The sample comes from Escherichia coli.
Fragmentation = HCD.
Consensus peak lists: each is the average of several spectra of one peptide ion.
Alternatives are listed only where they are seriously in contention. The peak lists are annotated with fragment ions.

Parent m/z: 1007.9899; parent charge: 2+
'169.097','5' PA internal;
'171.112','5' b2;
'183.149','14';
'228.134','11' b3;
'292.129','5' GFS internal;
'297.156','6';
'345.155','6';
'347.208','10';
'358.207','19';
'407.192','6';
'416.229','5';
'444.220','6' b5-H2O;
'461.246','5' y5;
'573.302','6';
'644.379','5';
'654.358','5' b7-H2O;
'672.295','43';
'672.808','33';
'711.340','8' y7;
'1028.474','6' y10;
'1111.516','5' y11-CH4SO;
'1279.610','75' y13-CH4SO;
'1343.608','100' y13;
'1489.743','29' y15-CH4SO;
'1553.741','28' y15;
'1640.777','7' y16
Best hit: VAGFSPIPAM[+15.9949]SMVSYASGAR
Estimated confidence: 80%
Lower-ranked matches: VAGFSPIPAMSM[+15.9949]VSYASGAR (5%)
From protein: Respiratory nitrate reductase 1 alpha chain (narG, P09152) | Position in protein: 186-205 | Species: Escherichia coli